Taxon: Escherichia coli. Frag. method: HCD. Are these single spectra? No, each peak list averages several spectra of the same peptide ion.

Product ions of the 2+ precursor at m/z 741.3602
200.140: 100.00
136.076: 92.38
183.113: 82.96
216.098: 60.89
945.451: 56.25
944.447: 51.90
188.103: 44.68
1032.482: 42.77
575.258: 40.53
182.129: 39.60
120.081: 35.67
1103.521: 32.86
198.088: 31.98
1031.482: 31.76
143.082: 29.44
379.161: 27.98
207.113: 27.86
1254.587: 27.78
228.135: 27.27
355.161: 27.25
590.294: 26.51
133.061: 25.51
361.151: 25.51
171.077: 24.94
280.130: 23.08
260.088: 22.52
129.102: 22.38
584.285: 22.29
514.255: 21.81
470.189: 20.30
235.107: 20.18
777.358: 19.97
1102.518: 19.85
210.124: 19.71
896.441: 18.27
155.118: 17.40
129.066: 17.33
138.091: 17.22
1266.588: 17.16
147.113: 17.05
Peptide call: QVSDGVAHIHASFN [90%]
Monoisotopic mass: 1480.7059 Da
Backbone bonds with an ion: 6 of 13
Protein's organism: Escherichia coli
Order not shown by the fragments: Q1-V2, D4-V6, A7-I9, H10-S12
Peak annotations: imm F = 120.081, y1 = 133.061, a2 = 200.140, b2-H2O = 210.124, b2 = 228.135, internal-SDG = 260.088, y2 = 280.130, b5-NH3 = 470.189, b10-NH3(2+) = 514.255, y5 = 575.258, y11(2+) = 584.285, b8-NH3 = 777.358, y8 = 896.441, y12 = 1254.587